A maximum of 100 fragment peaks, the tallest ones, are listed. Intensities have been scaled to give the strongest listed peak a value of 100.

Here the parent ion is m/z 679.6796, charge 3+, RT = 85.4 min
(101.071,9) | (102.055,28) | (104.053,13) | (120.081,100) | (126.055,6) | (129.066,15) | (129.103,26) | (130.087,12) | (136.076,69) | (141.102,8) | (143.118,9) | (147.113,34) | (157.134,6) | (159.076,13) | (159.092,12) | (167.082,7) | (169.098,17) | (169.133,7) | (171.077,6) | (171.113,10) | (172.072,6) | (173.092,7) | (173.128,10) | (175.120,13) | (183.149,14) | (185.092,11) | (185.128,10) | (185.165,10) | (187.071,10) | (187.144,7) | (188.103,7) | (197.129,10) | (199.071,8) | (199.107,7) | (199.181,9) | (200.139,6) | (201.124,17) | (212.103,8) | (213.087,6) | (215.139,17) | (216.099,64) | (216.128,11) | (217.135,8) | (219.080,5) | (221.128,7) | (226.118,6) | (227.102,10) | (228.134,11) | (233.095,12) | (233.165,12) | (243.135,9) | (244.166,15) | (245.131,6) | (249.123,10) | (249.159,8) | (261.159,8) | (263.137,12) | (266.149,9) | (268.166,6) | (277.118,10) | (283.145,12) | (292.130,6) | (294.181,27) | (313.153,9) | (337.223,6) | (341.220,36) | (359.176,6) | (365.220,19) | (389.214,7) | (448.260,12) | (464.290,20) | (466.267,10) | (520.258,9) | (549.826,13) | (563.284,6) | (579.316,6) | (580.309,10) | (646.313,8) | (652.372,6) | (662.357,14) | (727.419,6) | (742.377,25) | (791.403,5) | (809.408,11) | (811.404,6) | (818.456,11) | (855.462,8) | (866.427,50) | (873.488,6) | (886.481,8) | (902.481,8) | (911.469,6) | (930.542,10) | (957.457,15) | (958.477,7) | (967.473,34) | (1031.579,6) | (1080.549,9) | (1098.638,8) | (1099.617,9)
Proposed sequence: TNPPAVTFELTGETDGIFK, probability 0.99
PTMs: none
Chemical formula: C92H141N21O31
Explained intensity: 42%
Bond coverage: 11 of 18
Protein: Cadherin-17 (Cdh17, Q9R100)
Location: 52-70
Species: Mus musculus
Order not fixed by the main ion series: T1-N2, P4-V6, T7-E9, E13-T14, G16-I17
Assigned peaks: 147.113 -> y1, 294.181 -> y2, 464.290 -> y4, 579.316 -> y5, 809.408 -> y7, 866.427 -> y8, 967.473 -> y9, 1080.549 -> y10, 911.469 -> y17++, 216.099 -> b2, 313.153 -> b3, 580.309 -> b6, 957.457 -> b9, 129.103 -> y1-H2O, 130.087 -> y1-NH3, 662.357 -> y6-H2O, 791.403 -> y7-H2O, 199.071 -> b2-NH3, 563.284 -> b6-NH3, 811.404 -> b8-NH3, 188.103 -> a2, 266.149 -> internal PPA, 268.166 -> internal PAV, 365.220 -> internal PPAV, 466.267 -> internal PPAVT, 102.055 -> immonium E, 120.081 -> immonium F

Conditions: The study's record names Homo sapiens and Mus musculus. Peptides were produced with trypsin as the protease. Ion dissociation was performed by HCD.